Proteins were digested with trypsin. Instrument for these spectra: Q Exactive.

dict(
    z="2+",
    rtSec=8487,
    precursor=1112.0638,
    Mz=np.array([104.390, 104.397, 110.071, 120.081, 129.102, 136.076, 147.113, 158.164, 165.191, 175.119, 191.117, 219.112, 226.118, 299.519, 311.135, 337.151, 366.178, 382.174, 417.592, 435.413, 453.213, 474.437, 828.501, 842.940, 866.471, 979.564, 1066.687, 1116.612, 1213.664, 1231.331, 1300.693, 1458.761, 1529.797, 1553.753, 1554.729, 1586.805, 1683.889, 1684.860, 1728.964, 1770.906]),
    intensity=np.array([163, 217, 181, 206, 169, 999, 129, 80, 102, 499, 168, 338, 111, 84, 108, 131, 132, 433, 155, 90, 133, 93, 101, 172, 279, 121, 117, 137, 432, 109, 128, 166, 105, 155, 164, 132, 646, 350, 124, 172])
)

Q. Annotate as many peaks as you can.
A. [(175.119, "y1"), (866.471, "y7"), (979.564, "y8"), (1116.612, "y9"), (1213.664, "y10"), (1300.693, "y11"), (1458.761, "y13"), (1529.797, "y14"), (1586.805, "y15"), (1683.889, "y16"), (1770.906, "y17"), (219.112, "b2"), (382.174, "b3"), (453.213, "b4"), (191.117, "a2"), (226.118, "int PGA"), (311.135, "int FY"), (110.071, "immonium H"), (120.081, "immonium F"), (136.076, "immonium Y")]

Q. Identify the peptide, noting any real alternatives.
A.
#1 AFYASPGAGTSPHLSSELFKR | 99%

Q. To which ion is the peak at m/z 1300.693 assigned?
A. Identity of m/z 1300.693: y11 - the last 11 residues (SPHLSSELFKR), charge 1+.

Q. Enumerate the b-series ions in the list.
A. b2, b3 and b4.